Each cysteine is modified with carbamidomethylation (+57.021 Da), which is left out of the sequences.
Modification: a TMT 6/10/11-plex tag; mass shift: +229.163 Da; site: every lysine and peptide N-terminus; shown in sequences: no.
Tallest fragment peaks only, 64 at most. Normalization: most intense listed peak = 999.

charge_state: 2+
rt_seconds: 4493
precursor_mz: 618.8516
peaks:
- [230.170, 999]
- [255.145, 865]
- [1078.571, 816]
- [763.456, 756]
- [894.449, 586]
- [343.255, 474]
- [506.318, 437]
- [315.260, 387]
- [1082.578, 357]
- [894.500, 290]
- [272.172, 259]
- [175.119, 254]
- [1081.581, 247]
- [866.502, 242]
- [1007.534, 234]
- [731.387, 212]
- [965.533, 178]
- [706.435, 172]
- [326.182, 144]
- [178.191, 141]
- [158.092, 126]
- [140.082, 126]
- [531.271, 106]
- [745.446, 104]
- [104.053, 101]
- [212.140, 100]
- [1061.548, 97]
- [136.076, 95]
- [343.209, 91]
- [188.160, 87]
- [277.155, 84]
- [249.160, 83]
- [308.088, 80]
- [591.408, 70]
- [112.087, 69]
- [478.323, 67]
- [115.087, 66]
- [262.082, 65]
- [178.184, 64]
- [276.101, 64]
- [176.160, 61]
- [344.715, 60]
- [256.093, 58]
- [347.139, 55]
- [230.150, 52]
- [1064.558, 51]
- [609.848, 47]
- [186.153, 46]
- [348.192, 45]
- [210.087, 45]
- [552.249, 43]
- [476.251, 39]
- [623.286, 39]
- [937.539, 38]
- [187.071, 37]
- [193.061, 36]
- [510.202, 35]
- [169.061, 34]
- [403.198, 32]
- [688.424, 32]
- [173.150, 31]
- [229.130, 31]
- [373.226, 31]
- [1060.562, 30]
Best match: IYISGMAPR (0.99)
Molecular formula: C53[13C]4H94N13[15N]O14S
Calculated mass: 1235.6899 Da
Protein match: Vitronectin (VTN, P04004)
Location: 354-362
Organism: Homo sapiens
Stretches of unproven order: I3-S4
Fragment matches: 104.053 immonium M, 112.087 immonium R-NH3, 136.076 immonium Y, 158.092 y1-NH3+, 175.119 y1+, 230.170 tag ion, 249.160 YI-CO internal, 255.145 y2-NH3+, 272.172 y2+, 276.101 SGM internal, 277.155 YI internal, 315.260 a1+, 326.182 y3-NH3+, 343.209 y3+, 343.255 b1+, 347.139 SGMA internal, 478.323 a2+, 506.318 b2+, 531.271 y5+, 591.408 a3+, 609.848 precursor-H2O++, 688.424 b4-H2O+, 706.435 b4+, 731.387 y7+, 745.446 b5-H2O+, 763.456 b5+, 866.502 a6+, 894.449 y8+, 894.500 b6+, 937.539 a7+, 965.533 b7+

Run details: The origin of the sample is Homo sapiens. Protease for the digest: trypsin. Instrument and fragmentation method: Q Exactive, HCD.